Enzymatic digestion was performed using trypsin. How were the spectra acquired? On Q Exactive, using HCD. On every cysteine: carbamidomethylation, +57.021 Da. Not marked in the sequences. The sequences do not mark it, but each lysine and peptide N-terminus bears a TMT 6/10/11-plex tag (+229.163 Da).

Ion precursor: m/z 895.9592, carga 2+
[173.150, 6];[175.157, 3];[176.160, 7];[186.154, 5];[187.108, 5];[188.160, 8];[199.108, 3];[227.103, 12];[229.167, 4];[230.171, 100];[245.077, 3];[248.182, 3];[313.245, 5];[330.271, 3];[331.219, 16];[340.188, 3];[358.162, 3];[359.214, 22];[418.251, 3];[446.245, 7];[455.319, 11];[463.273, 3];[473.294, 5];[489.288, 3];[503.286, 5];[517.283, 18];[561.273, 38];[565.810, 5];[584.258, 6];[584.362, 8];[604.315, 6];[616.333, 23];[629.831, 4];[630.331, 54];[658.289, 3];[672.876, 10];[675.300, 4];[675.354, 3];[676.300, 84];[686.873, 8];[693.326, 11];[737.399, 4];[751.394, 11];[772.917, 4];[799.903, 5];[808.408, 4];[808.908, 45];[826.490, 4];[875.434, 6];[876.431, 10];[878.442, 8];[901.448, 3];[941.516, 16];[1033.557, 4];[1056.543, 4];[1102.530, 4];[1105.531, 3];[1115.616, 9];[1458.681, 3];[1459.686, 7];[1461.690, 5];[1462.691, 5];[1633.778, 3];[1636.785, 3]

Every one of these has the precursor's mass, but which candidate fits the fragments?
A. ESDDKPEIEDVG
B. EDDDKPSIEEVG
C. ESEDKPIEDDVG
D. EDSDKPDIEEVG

Selected: A, ESDDKPEIEDVG.

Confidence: near certain, 99%
Peak assignments: whole tag = 230.17 | b4 = 676.30 | b7(2+) = 630.33 | b10(2+) = 808.91 | b3 = 561.27 | b1 = 359.21 | a1 = 331.22 | int(PE) = 227.10 | b9(2+) = 751.39 | int(KP) = 455.32 | y8 = 1115.62 | b8(2+) = 686.87 | int(KPE) = 584.36 | b2 = 446.25 | int(PEIED) = 584.26 | b6(2+) = 565.81 | int(DK) = 473.29 | b10-18(2+) = 799.90 | b5 = 1033.56 | int(PEI) = 340.19 | b4-18 = 658.29 | a2 = 418.25 | int(PE-28) = 199.11 | int(ED) = 245.08 | int(IED) = 358.16 | int(SDDK) = 675.35